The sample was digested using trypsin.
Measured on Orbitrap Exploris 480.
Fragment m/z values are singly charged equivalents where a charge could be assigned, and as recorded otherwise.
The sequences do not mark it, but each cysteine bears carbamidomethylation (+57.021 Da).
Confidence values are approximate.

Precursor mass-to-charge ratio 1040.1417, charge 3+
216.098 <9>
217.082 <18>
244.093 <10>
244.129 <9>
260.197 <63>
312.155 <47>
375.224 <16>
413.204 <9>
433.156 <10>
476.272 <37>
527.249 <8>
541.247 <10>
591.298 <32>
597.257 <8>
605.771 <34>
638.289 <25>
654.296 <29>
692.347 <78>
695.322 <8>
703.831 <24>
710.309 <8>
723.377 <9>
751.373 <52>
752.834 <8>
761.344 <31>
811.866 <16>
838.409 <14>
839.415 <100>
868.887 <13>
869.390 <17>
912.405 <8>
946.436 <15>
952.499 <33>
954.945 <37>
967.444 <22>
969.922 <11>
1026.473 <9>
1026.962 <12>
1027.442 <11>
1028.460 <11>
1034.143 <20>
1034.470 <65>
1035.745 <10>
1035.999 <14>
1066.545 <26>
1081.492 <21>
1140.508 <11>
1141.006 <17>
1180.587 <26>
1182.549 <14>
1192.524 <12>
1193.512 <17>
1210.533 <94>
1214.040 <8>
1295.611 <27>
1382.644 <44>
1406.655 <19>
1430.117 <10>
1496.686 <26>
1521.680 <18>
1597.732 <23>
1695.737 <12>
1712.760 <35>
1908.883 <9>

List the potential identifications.
N[+0.9840]KEQHLSENEPVDTNSDNNLFTDTDLK
How sure: strong
Close rivals: NKEQ[+0.9840]HLSENEPVDTNSDNNLFTDTDLK, very weak
Positional isomers that this scan does not fully resolve.

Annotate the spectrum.
y7 = 839.415 | b10 = 1210.533 | y6 = 692.347 | p-17(3+) = 1034.470 | y2 = 260.197 | b6 = 751.373 | PVD internal = 312.155 | y12 = 1382.644 | y4 = 476.272 | y17(2+) = 954.945 | y15 = 1712.760 | b10(2+) = 605.771 | y8 = 952.499 | y5 = 591.298 | b13(2+) = 761.344 | b11(2+) = 654.296 | y11 = 1295.611 | y9 = 1066.545 | y10 = 1180.587 | y13 = 1496.686 | b5 = 638.289 | b12(2+) = 703.831 | y14 = 1597.732 | b8 = 967.444 | b9 = 1081.492 | p-18(3+) = 1034.143 | b12 = 1406.655 | b13 = 1521.680 | SE internal = 217.082 | y20(2+) = 1141.006 | b15(2+) M+1 = 869.390 | b10-17 = 1193.512 | y3 = 375.224 | b14(2+) = 811.866 | y17-17(2+) = 946.436 | b7 = 838.409 | b15(2+) = 868.887 | y15-17 = 1695.737 | b10-18 = 1192.524 | b20(2+) = 1140.508 | b17(2+) = 969.922 | EN internal = 244.093 | b9(2+) = 541.247 | TDTD internal = 433.156 | b25(2+) = 1430.117 | PVDT internal = 413.204 | a6 = 723.377 | b2 = 244.129 | y17 = 1908.883 | TN internal = 216.098 | b10-17(2+) = 597.257 | b16(2+) = 912.405 | b13-17(2+) = 752.834 | b21(2+) = 1214.040 | b12-17(2+) = 695.322 | PVDTN internal = 527.249

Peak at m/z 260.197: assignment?
Identity of m/z 260.197: y2 - the last 2 residues (LK), charge 1+.

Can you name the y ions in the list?
y2, y3, y4, y5, y6, y7, y8, y9, y10, y11, y12, y13, y14, y15, y17 and y20.

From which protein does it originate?
Nibrin (NBN, O60934), residues 503 to 529.